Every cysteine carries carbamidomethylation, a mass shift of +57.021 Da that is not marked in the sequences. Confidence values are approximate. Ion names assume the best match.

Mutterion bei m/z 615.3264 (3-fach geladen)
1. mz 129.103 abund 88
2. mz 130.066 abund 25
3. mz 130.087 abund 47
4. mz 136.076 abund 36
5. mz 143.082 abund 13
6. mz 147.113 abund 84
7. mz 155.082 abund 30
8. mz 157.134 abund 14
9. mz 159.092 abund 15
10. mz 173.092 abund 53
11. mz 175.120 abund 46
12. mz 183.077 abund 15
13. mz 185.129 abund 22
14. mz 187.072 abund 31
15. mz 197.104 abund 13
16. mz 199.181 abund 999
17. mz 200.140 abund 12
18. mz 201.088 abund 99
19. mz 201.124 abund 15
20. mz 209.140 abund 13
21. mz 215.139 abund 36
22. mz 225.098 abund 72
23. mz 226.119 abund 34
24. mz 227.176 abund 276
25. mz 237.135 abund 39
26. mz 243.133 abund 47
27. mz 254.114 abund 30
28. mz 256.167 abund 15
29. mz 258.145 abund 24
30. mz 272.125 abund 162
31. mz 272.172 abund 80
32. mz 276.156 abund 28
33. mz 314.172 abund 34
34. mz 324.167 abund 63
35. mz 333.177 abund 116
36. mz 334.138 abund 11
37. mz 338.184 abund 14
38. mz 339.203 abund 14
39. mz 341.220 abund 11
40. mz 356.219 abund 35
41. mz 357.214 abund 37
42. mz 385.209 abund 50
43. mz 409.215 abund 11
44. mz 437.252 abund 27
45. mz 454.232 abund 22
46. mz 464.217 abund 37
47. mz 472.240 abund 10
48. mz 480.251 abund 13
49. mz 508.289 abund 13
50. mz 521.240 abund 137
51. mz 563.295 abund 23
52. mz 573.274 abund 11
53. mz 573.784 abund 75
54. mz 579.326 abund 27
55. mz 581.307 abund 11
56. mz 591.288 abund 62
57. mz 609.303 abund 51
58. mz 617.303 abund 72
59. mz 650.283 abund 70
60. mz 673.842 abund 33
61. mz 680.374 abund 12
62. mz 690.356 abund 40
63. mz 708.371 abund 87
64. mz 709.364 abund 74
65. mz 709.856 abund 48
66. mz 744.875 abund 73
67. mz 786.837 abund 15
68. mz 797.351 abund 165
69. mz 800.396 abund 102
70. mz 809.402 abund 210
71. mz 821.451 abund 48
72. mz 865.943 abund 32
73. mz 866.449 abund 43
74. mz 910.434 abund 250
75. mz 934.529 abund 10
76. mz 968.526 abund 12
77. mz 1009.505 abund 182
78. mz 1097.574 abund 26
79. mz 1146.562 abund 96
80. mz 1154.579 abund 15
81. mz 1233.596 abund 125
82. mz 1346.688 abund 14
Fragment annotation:
mz,ion
147.113,y1 +K
276.156,y2 +E
333.177,y3 +G
464.217,y4 +M
521.240,y5 +G
650.283,y6 +E
797.351,y7 +F
910.434,y8 +I
1009.505,y9 +V
1146.562,y10 +H
573.784,y10 2+
1233.596,y11 +S
617.303,y11 2+
1346.688,y12 +L
673.842,y12 2+
709.364,y13 2+ +A
744.875,y14 2+ +A
809.402,y15 2+ +E
865.943,y16 2+ +I
227.176,b2 +LI
356.219,b3 +E
934.529,b9
129.103,y1-H2O
130.087,y1-NH3
258.145,y2-H2O
800.396,y15-H2O 2+
199.181,a2
143.082,int(AA)
157.134,int(AL-CO)
173.092,int(EA-CO)
183.077,int(EA-H2O)
185.129,int(AL)
187.072,int(EG)
197.104,int(SH-CO)
201.088,int(EA)
201.124,int(LS)
209.140,int(HV-CO)
215.139,int(IE-CO)
225.098,int(SH)
237.135,int(HV)
243.133,int(IE)
254.114,int(EAA-H2O)
256.167,int(AAL)
272.125,int(EAA)
314.172,int(IEA)
324.167,int(SHV)
334.138,int(FEG)
338.184,int(LSH)
385.209,int(IEAA)
437.252,int(LSHV)
866.449,y16 2+ isotope
Rank 1: LIEAALSHVIFEGMGEK (high, 99%)
Modifications: none; Chemical formula: C83H134N20O25S; Calculated mass: 1842.9550 Da; Error: +1.3 ppm; Share of listed intensity explained: 83%; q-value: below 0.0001; Protein match: RpsU-divergently transcribed protein (Pden_2268, A1B4B6); Precursor neutral mass: 1842.957 Da; Residues whose order the peaks leave open: none

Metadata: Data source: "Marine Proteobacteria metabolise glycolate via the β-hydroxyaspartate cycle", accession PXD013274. Organism of origin: Paracoccus denitrificans PD1222. Experimental condition: strain: PD1222; material: cells; time: mid-exponential phase; extract: SDS lysate, tryptic peptides (SP3). Protease: trypsin. The mass spectrometer was Q Exactive.